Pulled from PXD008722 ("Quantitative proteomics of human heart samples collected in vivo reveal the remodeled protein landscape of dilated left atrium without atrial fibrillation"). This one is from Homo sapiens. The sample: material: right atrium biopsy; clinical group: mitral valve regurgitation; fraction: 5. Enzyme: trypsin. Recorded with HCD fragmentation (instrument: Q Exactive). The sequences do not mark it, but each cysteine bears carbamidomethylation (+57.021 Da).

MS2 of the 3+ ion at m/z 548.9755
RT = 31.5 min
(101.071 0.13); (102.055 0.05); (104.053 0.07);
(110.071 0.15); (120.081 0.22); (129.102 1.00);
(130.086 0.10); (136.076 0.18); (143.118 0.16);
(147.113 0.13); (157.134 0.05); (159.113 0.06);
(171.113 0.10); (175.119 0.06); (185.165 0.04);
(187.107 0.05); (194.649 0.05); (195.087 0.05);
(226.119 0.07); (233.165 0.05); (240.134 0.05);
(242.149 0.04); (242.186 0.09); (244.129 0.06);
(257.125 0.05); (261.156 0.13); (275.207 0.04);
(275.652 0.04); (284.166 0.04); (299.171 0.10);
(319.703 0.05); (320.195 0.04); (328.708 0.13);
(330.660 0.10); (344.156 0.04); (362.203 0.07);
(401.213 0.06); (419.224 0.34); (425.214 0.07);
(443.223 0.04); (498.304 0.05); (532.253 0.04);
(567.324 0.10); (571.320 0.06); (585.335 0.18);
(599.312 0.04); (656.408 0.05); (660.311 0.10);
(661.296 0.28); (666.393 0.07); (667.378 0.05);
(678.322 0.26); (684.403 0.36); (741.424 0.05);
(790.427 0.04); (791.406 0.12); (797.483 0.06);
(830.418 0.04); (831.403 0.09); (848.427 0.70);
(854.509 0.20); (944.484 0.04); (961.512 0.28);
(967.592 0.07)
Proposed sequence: LKAGQSVIGLQMGTNK - 99%
Calculated mass: 1643.9029 Da | Share of listed intensity explained: 79% | Backbone bonds with an ion: 11 of 15 | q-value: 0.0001 | From protein: Calponin-3 (CNN3, Q15417) | Location: 157-172 | Measured neutral mass: 1643.905 Da | Order not shown by the fragments: L1-K2, A3-Q5, Q11-M12
Assignments: y_1 = 147.113, y_2 = 261.156, y_3 = 362.203, y_4 = 419.224, y_6 = 678.322, y_7 = 791.406, y_8 = 848.427, y_9 = 961.512, b_2 = 242.186, b_5 = 498.304, b_6 = 585.335, b_7 = 684.403, b_8 = 797.483, b_9 = 854.509, b_10 = 967.592, y_1-H2O = 129.102, y_1-NH3 = 130.086, y_2-NH3 = 244.129, y_4-H2O = 401.213, y_5-H2O = 532.253, y_6-H2O = 660.311, y_6-NH3 = 661.296, y_6-H2O^2 = 330.660, y_8-H2O = 830.418, y_8-NH3 = 831.403, y_9-NH3 = 944.484, b_6-H2O = 567.324, b_6-H2O^2 = 284.166, b_7-H2O = 666.393, b_7-NH3 = 667.378, a_7 = 656.408, internal IG-CO = 143.118, internal SV-CO = 159.113, internal IG = 171.113, internal SV = 187.107, internal LQ = 242.149, internal AGQ = 257.125, internal GLQ = 299.171, internal AGQS = 344.156, imm(Q) = 101.071, imm(M) = 104.053